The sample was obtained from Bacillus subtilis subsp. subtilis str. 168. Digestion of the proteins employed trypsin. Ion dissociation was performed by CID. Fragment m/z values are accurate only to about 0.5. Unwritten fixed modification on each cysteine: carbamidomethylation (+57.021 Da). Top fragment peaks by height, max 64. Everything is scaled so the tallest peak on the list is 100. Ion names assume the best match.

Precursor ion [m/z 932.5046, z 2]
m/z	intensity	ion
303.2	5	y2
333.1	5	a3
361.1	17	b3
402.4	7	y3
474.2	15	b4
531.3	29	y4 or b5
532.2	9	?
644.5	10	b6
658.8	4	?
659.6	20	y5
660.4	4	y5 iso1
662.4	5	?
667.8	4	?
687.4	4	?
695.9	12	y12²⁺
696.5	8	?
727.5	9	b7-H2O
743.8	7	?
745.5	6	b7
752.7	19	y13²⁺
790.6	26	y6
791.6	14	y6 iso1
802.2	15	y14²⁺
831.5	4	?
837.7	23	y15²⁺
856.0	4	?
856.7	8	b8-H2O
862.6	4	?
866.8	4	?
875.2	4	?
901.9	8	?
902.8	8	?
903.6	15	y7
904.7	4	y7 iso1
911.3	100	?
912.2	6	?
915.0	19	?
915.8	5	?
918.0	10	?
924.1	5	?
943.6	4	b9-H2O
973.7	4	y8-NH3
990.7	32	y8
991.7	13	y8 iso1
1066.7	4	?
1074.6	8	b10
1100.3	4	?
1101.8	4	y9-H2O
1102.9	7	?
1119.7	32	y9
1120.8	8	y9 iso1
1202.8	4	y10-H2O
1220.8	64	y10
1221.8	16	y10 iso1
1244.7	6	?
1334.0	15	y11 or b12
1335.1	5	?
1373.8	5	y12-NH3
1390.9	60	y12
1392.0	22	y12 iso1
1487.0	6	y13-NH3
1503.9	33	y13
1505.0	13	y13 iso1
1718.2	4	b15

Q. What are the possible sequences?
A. (carb)-FAVLGLTESLMQEVRK (90%)

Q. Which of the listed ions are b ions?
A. b3, b4, b6, b7, b10 and b15.

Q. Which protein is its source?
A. Uncharacterized oxidoreductase YoxD (yoxD, P14802), residues 160 to 175.